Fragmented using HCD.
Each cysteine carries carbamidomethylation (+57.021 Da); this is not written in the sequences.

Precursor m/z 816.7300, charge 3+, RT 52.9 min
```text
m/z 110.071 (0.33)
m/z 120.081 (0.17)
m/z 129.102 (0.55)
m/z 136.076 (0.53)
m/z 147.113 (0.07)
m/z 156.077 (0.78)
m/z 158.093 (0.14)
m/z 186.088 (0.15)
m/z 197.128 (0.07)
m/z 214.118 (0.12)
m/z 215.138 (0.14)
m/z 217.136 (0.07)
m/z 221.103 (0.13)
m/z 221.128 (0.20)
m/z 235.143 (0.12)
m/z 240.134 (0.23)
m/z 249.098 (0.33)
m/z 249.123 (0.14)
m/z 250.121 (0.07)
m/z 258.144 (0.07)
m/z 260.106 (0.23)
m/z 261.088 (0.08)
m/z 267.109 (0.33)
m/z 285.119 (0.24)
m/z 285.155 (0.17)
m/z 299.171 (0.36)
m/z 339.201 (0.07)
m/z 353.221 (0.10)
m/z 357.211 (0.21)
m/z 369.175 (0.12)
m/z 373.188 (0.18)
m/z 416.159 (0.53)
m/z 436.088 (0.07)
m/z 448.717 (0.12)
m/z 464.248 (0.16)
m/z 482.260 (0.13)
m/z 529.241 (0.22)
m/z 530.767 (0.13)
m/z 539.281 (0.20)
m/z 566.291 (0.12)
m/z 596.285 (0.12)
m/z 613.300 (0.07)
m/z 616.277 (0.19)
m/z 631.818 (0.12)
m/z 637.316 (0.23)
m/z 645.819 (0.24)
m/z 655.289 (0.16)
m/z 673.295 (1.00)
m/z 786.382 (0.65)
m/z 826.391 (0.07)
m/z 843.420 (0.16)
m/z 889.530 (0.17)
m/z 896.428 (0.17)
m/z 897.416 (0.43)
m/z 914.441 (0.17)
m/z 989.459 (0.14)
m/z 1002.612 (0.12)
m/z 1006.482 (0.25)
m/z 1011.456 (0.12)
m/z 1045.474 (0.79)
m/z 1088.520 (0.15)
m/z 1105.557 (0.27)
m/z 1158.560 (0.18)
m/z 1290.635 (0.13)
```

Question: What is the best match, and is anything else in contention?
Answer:
1. KVEKDENYVNAIMQLGSIMEH [0.98]

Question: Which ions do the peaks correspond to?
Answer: 110.071 -> imm. H; 136.076 -> imm. Y; 156.077 -> y1; 158.093 -> internal NA-CO; 186.088 -> internal NA; 214.118 -> internal VN; 240.134 -> internal EK-H2O; 258.144 -> internal EK; 260.106 -> internal MQ; 261.088 -> internal ME; 267.109 -> y2-H2O; 285.119 -> y2; 285.155 -> internal VNA; 299.171 -> internal NAI; 339.201 -> b3-H2O; 357.211 -> b3; 373.188 -> internal IMQ; 416.159 -> y3; 448.717 -> y8-H2O(2+); 529.241 -> y4; 616.277 -> y5; 645.819 -> b11(2+); 655.289 -> y6-H2O; 673.295 -> y6; 786.382 -> y7; 826.391 -> b7-NH3; 843.420 -> b7; 896.428 -> y8-H2O; 897.416 -> y8-NH3; 914.441 -> y8; 989.459 -> b8-NH3; 1006.482 -> b8; 1045.474 -> y9; 1088.520 -> b9-NH3; 1105.557 -> b9; 1158.560 -> y10; 1290.635 -> b11

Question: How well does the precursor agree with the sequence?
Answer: m/z calculated: 816.7348. Resulting error: -5.8 ppm.

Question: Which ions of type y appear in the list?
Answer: y1, y2, y3, y4, y5, y6, y7, y8, y9 and y10.

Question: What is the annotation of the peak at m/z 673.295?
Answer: The ion y6 gives the peak at m/z 673.295; it corresponds to the last 6 residues (GSIMEH), charge 1+.